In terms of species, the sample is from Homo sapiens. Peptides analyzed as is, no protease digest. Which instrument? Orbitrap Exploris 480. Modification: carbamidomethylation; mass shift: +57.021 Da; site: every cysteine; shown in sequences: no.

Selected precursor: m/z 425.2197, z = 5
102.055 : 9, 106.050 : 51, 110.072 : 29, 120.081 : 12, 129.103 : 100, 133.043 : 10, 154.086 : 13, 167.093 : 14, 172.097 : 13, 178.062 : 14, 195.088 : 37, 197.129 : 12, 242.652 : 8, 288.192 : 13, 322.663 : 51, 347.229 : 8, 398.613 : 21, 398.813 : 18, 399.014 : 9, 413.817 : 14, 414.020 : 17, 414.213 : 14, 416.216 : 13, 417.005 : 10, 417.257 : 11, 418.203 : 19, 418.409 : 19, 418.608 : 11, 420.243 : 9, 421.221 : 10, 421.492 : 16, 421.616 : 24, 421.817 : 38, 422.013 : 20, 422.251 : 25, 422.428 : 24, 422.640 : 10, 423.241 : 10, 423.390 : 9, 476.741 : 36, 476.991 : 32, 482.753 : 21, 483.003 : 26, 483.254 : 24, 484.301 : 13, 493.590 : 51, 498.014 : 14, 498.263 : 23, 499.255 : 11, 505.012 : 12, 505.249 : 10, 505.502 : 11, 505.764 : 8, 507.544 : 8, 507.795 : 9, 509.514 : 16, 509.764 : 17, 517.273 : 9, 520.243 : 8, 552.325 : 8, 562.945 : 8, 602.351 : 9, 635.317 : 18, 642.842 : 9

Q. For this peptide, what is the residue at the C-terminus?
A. Serine, S.

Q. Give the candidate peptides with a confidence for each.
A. GHLKKKRPEECDCHKIS
Estimated confidence: almost certain, 99%
Other possibilities: none

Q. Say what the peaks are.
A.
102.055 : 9 imm E, 106.050 : 51 y1, 110.072 : 29 imm H, 120.081 : 12 ?, 129.103 : 100 ?, 133.043 : 10 imm C(cam), 154.086 : 13 ?, 167.093 : 14 a2, 172.097 : 13 ?, 178.062 : 14 ?, 195.088 : 37 b2, 197.129 : 12 ?, 242.652 : 8 y4(2+), 288.192 : 13 ?, 322.663 : 51 y5(2+), 347.229 : 8 y3, 398.613 : 21 ?, 398.813 : 18 ?, 399.014 : 9 ?, 413.817 : 14 y16(5+), 414.020 : 17 y16(5+) M+1, 414.213 : 14 ?, 416.216 : 13 ?, 417.005 : 10 ?, 417.257 : 11 ?, 418.203 : 19 ?, 418.409 : 19 ?, 418.608 : 11 ?, 420.243 : 9 ?, 421.221 : 10 ?, 421.492 : 16 ?, 421.616 : 24 prec-18(5+), 421.817 : 38 prec-17(5+), 422.013 : 20 ?, 422.251 : 25 ?, 422.428 : 24 ?, 422.640 : 10 ?, 423.241 : 10 ?, 423.390 : 9 ?, 476.741 : 36 ?, 476.991 : 32 ?, 482.753 : 21 ?, 483.003 : 26 ?, 483.254 : 24 ?, 484.301 : 13 ?, 493.590 : 51 b12(3+), 498.014 : 14 ?, 498.263 : 23 ?, 499.255 : 11 ?, 505.012 : 12 ?, 505.249 : 10 ?, 505.502 : 11 ?, 505.764 : 8 ?, 507.544 : 8 ?, 507.795 : 9 ?, 509.514 : 16 ?, 509.764 : 17 ?, 517.273 : 9 ?, 520.243 : 8 y12(3+), 552.325 : 8 ?, 562.945 : 8 y13(3+), 602.351 : 9 b10(2+), 635.317 : 18 b15(3+), 642.842 : 9 ?